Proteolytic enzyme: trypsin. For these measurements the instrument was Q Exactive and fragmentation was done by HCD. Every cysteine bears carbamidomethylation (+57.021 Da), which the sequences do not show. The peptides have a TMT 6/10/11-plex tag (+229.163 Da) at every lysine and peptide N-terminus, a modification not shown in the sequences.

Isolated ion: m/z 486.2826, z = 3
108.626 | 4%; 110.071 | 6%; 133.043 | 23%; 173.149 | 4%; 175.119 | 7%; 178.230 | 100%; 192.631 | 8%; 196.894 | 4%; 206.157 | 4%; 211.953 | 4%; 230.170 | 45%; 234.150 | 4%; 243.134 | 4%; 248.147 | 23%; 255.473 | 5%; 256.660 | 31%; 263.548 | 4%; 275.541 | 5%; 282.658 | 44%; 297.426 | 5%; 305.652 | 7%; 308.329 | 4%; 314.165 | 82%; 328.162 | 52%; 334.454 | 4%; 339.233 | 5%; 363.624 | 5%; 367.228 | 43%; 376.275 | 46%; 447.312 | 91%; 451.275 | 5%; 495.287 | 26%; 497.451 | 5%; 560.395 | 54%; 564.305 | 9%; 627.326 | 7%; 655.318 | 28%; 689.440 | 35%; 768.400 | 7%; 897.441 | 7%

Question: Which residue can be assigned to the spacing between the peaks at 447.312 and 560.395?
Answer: The separation is 113.083, consistent with leucine or isoleucine (L/I) at residue mass 113.084.

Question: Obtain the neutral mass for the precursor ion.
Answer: Computed: 1455.826 Da. Method: (m/z − 1.00728) × 3.

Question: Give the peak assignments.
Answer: 376.28 y1 +K, 447.31 y2 +A, 560.40 y3 +L, 689.44 y4 +E, 367.23 b1 +H, 495.29 b2 +Q, 248.15 b2^2, 655.32 b3 +C, 328.16 b3^2, 768.40 b4 +L, 897.44 b5 +E, 339.23 a1, 627.33 a3, 243.13 LE internal, 110.07 imm(H), 133.04 imm(C(cam)), 230.17 whole tag

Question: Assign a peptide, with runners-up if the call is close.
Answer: HQCLELAK
Confidence: 99%